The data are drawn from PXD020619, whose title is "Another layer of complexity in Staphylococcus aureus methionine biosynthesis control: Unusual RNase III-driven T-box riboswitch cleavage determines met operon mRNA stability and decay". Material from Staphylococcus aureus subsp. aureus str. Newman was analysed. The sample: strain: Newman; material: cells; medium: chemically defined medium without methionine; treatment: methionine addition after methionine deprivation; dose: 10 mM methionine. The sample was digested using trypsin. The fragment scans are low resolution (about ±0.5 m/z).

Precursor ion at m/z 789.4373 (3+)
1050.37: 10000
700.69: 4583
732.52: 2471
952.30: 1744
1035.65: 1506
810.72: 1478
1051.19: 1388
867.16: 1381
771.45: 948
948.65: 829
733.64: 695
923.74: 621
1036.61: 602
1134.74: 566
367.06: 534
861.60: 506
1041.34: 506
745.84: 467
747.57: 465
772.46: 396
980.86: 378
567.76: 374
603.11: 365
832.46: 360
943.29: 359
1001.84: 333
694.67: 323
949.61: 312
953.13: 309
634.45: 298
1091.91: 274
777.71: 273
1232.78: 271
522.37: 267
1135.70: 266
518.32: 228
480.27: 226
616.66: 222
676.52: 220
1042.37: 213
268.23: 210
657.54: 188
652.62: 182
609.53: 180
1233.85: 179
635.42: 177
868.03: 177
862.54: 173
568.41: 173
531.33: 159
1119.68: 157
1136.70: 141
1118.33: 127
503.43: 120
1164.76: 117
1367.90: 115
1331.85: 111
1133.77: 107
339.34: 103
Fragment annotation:
| m/z | ion |
|---|---|
| 522.37 | y4 |
| 732.52 | y6 |
| 367.06 | y6²⁺ |
| 861.60 | y7 |
| 948.65 | y8 |
| 1035.65 | y9 |
| 518.32 | y9²⁺ |
| 1134.74 | y10 |
| 810.72 | y16²⁺ |
| 867.16 | y17²⁺ |
| 952.30 | y19²⁺ |
| 1001.84 | y20²⁺ |
| 1050.37 | y21²⁺ |
| 700.69 | y21³⁺ |
| 268.23 | b2 |
| 634.45 | b6 |
| 747.57 | b7 |
| 1119.68 | b12 |
| 1232.78 | b13 |
| 1331.85 | b14 |
| 1091.91 | b22²⁺ |
| 943.29 | y19-H2O²⁺ |
| 1041.34 | y21-H2O²⁺ |
| 733.64 | y6 iso1 |
| 862.54 | y7 iso1 |
| 949.61 | y8 iso1 |
| 1036.61 | y9 iso1 |
| 1135.70 | y10 iso1 |
| 1233.85 | b13 iso1 |
Leading candidate: MK[Label:13C(6)15N(2)]PVGLIGNSGGIVSSEPLSHLR[Label:13C(6)15N(4)]
P(correct): 0.99
Formula: C90[13C]12H174N24[15N]6O31S
Calculated mass: 2365.2907 Da
Backbone bonds with an ion: 13 of 22
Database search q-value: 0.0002
Observed mass: 2365.290 Da